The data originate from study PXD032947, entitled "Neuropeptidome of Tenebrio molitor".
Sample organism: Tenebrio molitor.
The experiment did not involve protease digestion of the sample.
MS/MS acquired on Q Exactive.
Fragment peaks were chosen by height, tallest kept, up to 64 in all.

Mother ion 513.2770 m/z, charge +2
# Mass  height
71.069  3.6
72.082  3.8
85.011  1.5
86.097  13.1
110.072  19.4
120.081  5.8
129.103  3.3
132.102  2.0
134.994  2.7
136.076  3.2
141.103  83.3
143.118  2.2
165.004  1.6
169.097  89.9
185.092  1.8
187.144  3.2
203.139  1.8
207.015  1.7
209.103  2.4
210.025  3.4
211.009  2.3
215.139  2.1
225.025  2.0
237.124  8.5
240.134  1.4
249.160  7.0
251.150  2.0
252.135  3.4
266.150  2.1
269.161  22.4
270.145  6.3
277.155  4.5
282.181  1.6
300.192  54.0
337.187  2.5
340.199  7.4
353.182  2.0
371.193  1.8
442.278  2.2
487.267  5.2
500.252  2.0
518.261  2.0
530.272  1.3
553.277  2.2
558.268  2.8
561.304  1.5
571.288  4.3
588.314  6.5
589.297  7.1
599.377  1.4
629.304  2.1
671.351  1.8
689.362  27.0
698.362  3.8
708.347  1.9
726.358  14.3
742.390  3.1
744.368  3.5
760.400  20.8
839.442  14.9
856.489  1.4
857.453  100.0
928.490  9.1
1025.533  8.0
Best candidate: PAPATTFAHL
Confidence: 0.99
Other possibilities: -
Mods: none | Elemental formula: C48H72N12O13 | Monoisotopic mass: 1024.5342 Da | Precursor error: +5.1 ppm | Cleavages seen: 9 of 9 | Species: Tenebrio molitor | Measured neutral mass: 1024.539 Da | Order not shown by the fragments: none
Interpreted peaks: {"86.10": "imm L/I", "110.07": "imm H", "120.08": "imm F", "132.10": "y1", "141.10": "a2", "169.10": "b2", "209.10": "int(AH)", "240.13": "int(APA)", "251.15": "y2-H2O", "252.14": "int(PAT-H2O)", "266.15": "b3", "269.16": "y2", "270.15": "int(PAT)", "337.19": "b4", "340.20": "y3", "371.19": "int(PATT)", "487.27": "y4", "518.26": "int(PATTF)", "588.31": "y5", "589.30": "int(PATTFA)", "671.35": "y6-H2O", "689.36": "y6", "742.39": "y7-H2O", "760.40": "y7", "839.44": "y8-H2O", "857.45": "y8", "928.49": "y9"}